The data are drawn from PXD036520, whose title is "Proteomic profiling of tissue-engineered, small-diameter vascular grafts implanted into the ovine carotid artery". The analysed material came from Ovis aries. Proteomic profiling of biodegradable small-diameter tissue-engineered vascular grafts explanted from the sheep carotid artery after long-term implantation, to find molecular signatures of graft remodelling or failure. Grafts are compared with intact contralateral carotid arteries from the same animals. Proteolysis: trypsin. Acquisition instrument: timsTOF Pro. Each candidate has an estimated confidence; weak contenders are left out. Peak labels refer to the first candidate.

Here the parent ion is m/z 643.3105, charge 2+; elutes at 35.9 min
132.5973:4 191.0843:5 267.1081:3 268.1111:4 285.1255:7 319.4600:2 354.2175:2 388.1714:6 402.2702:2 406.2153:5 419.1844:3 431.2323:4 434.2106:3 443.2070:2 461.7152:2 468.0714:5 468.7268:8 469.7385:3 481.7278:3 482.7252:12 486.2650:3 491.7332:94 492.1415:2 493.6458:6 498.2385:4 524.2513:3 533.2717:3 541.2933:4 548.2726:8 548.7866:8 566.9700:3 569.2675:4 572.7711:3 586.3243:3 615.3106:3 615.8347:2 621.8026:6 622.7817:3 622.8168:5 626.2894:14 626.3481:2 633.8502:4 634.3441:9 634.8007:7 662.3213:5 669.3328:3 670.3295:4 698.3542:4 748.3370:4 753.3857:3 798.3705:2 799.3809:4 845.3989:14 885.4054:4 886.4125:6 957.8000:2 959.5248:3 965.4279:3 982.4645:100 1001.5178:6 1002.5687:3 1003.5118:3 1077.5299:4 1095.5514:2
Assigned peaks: 669.3328 (y_5); 798.3705 (y_6 +E); 885.4054 (y_7 +S); 443.2070 (y_7^2); 982.4645 (y_8 +P); 491.7332 (y_8^2); 1095.5514 (y_9 +L); 548.2726 (y_9^2); 191.0843 (b_1 +[Carbamyl]-F); 1001.5178 (b_8); 267.1081 (y_2-H2O); 965.4279 (y_8-NH3); 482.7252 (y_8-H2O^2); 1077.5299 (y_9-H2O); 634.8007 (parent-NH3^2); 486.2650 (int(SELR))
Peptide call: [Carbamyl]-FLPSELRDEH
How sure: 85%
Chemical formula: C56H84N16O19
Calculated monoisotopic mass: 1284.6099 Da
Mass error: -2.7 ppm
Cleavages seen: 6 of 9
Neutral mass: 1284.606 Da
Order taken from the database: L6-D8, E9-H10